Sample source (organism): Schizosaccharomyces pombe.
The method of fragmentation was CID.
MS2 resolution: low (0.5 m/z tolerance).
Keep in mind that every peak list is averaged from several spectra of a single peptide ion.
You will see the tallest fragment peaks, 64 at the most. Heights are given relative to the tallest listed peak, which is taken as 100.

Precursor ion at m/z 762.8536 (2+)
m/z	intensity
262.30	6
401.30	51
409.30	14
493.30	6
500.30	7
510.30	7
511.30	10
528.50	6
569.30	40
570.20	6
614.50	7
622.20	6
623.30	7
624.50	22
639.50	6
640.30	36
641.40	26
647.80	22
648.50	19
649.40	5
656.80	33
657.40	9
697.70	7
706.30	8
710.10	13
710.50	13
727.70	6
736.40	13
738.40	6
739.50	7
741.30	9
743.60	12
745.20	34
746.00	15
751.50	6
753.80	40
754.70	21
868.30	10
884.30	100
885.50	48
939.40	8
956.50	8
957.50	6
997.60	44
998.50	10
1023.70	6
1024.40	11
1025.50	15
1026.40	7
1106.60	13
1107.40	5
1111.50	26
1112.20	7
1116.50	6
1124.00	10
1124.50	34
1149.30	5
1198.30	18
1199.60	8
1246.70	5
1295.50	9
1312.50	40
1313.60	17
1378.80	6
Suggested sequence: IVNSNIDEAC(+57.02)FDK [0.99]
Modified residues: carbamidomethylation on C10
Molecular formula: C64H101N17O24S
Calculated mass: 1523.6926 Da
Bonds covered: 11 of 12
Source protein: RQC trigger complex helicase rqt2 (rqt2, O60072)
Order not shown by the fragments: D7-E8
Fragment assignments:
| m/z | ion |
|---|---|
| 262.30 | y2 |
| 409.30 | y3 |
| 500.30 | a5 |
| 510.30 | b5-18 |
| 511.30 | b5-17 |
| 528.50 | b5 |
| 569.30 | y4 |
| 570.20 | y4+i |
| 622.20 | y5-18 |
| 624.50 | b6-17 |
| 640.30 | y5 |
| 647.80 | y11-18(2+) |
| 656.80 | y11(2+) |
| 706.30 | y12(2+) |
| 738.40 | b7-18 |
| 739.50 | b7-17 |
| 751.50 | y6-18 |
| 753.80 | p-18(2+) |
| 868.30 | b8-17 |
| 884.30 | y7 |
| 939.40 | b9-17 |
| 956.50 | b9 |
| 957.50 | b9+i |
| 997.60 | y8 |
| 998.50 | y8+i |
| 1111.50 | y9 |
| 1116.50 | b10 |
| 1198.30 | y10 |
| 1246.70 | b11-17 |
| 1295.50 | y11-17 |
| 1312.50 | y11 |
| 1313.60 | y11+i |
| 1378.80 | b12 |